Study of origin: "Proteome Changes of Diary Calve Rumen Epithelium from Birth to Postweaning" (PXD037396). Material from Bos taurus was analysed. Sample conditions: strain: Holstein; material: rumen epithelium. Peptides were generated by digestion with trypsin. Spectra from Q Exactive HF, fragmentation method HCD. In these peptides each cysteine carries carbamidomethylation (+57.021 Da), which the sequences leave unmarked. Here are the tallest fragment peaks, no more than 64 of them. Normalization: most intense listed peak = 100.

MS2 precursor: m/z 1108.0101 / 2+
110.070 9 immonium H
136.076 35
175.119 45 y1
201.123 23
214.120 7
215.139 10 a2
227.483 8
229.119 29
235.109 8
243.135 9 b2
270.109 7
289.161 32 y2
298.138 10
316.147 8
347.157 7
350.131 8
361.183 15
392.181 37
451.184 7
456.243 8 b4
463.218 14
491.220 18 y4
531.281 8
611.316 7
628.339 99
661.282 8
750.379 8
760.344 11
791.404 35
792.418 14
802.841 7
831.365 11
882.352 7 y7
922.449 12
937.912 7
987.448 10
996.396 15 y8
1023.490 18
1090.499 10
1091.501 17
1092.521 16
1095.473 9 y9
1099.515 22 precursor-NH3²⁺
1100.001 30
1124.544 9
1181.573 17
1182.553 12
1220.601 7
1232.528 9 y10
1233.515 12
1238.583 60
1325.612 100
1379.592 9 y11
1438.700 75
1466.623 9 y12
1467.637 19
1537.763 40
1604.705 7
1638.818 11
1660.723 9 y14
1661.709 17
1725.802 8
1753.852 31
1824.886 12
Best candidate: EIVNVGHSFHVNFEDSDNR
Match probability: 0.99
Modified residues: none; Formula: C95H139N29O33; Calculated mass: 2214.0090 Da; Precursor mass error: -1.5 ppm; Bonds covered: 12 of 18
Likely interfering peptide: DLYANTVLSGGTTMYPGIADR, charge 2, m/z 1108.04; its peaks: b2 229.12, y3 361.18, b3 392.18, b4 463.22, y6 628.34, y7 791.40, y8 922.45, y9 1023.49, y10 1124.54, y12 1238.58, y13 1325.61, y14 1438.70, y15 1537.76, y16 1638.82